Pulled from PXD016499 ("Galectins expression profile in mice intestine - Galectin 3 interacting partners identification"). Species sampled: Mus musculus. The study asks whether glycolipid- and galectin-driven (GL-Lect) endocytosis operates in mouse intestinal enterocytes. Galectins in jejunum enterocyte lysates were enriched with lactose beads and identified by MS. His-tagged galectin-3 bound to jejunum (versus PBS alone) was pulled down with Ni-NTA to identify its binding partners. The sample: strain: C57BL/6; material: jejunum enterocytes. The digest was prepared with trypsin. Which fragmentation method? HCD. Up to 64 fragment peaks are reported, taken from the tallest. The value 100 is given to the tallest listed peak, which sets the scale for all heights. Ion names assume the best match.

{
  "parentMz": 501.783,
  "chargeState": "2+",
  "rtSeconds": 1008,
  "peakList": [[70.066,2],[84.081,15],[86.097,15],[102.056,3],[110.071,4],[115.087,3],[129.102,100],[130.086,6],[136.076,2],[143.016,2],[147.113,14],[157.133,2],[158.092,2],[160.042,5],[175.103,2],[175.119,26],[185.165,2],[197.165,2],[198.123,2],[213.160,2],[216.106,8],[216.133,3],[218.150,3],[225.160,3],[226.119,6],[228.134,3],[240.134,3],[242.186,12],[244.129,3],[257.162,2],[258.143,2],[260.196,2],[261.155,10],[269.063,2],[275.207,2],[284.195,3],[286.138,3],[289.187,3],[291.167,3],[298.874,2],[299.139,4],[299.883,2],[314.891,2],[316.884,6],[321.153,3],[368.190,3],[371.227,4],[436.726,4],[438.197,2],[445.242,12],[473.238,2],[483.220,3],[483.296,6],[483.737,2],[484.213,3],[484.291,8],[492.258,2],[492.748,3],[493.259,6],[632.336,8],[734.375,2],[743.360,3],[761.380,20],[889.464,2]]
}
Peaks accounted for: {"y1": 147.113, "y2": 261.155, "y6": 632.336, "y7": 761.380, "y8^2+": 445.242, "b2": 242.186, "b3": 371.227, "b5^2+": 258.143, "y1-18": 129.102, "y1-17": 130.086, "y2-17": 244.129, "y7-18": 743.360, "y8-17^2+": 436.726, "b2-17": 225.160, "K-17 immonium": 84.081, "L/I immonium": 86.097, "E immonium": 102.056}
Putative peptide: LKEGSNINK
Probability: 0.99
PTMs: none | Molecular formula: C42H75N13O15 | Explained intensity: 58% | Cleavages seen: 6 of 8